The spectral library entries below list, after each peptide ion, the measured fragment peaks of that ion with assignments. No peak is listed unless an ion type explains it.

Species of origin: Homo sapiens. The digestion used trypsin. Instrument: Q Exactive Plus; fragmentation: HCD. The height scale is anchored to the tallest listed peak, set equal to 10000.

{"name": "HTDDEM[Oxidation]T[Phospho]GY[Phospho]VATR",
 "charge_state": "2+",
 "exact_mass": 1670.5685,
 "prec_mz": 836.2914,
 "mz": [110.072, 112.088, 175.119, 211.118, 221.103, 239.114, 276.167, 347.202, 354.140, 446.272, 451.156, 469.168, 598.209, 671.292, 787.305, 804.293],
 "intensity": [10000, 377, 3225, 596, 356, 4407, 673, 1656, 459, 665, 542, 1577, 1522, 350, 3420, 687],
 "ann": ["H immonium", "R-NH3 immonium", "y1", "a2", "b2-H2O", "b2", "y2", "y3", "b3", "y4", "b4-H2O", "b4", "b5", "y5-H2O", "precursor-H3PO4++", "precursor-CH4SO++"]}
Estimated confidence: 99%